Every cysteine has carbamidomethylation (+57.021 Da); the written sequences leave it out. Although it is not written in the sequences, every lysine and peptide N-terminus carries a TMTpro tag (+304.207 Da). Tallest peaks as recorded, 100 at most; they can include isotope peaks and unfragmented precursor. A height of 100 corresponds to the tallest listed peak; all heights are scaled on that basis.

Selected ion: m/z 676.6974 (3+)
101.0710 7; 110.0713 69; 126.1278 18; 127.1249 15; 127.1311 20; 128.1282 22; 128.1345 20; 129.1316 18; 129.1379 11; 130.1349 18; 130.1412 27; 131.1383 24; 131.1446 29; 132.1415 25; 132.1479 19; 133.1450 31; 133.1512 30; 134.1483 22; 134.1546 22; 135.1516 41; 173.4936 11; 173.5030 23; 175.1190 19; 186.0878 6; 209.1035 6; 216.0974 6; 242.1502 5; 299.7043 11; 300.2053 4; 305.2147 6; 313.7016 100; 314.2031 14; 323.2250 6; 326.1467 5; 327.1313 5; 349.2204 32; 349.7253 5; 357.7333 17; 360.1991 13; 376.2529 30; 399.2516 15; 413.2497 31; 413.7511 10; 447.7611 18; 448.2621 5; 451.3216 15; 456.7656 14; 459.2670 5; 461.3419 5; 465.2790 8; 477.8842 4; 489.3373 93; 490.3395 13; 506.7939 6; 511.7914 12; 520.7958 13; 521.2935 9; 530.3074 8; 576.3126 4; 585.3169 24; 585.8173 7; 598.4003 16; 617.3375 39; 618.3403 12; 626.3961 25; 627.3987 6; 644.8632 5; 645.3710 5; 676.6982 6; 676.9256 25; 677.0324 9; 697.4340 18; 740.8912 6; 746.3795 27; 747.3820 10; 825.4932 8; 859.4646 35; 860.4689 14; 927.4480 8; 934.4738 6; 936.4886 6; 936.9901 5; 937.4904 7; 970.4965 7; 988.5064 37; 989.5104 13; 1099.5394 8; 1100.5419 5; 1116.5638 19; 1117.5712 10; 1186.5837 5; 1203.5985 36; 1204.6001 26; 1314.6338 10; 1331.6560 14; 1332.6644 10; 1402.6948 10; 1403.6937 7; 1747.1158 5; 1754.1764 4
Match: ALHAQSQELESAVGQR, probability 0.99
Mods: only the fixed ones
Calculated monoisotopic mass: 2027.0721 Da
Error: -0.8 ppm
Matched intensity: 87%
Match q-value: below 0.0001
Protein: HAUS augmin-like complex subunit 5 (Haus5, Q9D786)
Species: Mus musculus
Ion assignments: Q immonium = 101.07 | H immonium = 110.07 | reporter = 126.13 | reporter = 127.12 | reporter = 127.13 | reporter = 128.13 | reporter = 128.13 | reporter = 129.13 | reporter = 129.14 | reporter = 130.13 | reporter = 130.14 | reporter = 131.14 | reporter = 131.14 | reporter = 132.14 | reporter = 132.15 | reporter = 133.15 | reporter = 133.15 | reporter = 134.15 | reporter = 134.15 | reporter = 135.15 | y1 = 175.12 | int(GQ) = 186.09 | int(HA) = 209.10 | int(QS) = 216.10 | intact tag = 305.21 | b3(2+) = 313.70 | b3(2+) iso1 = 314.20 | b4(2+) = 349.22 | b4(2+) iso1 = 349.73 | y3 = 360.20 | b1 = 376.25 | b5(2+) = 413.25 | b5(2+) iso1 = 413.75 | b6-18(2+) = 447.76 | b6-18(2+) iso1 = 448.26 | b6(2+) = 456.77 | y4 = 459.27 | a2 = 461.34 | b2 = 489.34 | b2 iso1 = 490.34 | b7-18(2+) = 511.79 | b7(2+) = 520.80 | b7(2+) iso1 = 521.29 | y5 = 530.31 | b8-18(2+) = 576.31 | b8(2+) = 585.32 | b8(2+) iso1 = 585.82 | a3 = 598.40 | y6 = 617.34 | y6 iso1 = 618.34 | b3 = 626.40 | b3 iso1 = 627.40 | precursor(3+) = 676.70 | precursor(3+) iso1 = 677.03 | b4 = 697.43 | b11-18(2+) = 740.89 | y7 = 746.38 | y7 iso1 = 747.38 | b5 = 825.49 | y8 = 859.46 | y8 iso1 = 860.47 | y9-18 = 970.50 | y9 = 988.51 | y9 iso1 = 989.51 | y10-17 = 1099.54 | y10-17 iso1 = 1100.54 | y10 = 1116.56 | y10 iso1 = 1117.57 | y11 = 1203.60 | y11 iso1 = 1204.60 | y12-17 = 1314.63 | y12 = 1331.66 | y12 iso1 = 1332.66 | y13 = 1402.69 | y13 iso1 = 1403.69

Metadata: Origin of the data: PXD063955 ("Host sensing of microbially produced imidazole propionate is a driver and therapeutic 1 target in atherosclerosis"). The sample derives from Mus musculus. The peptides come from proteins digested with trypsin. Instrument: Orbitrap Fusion (fragmentation by HCD).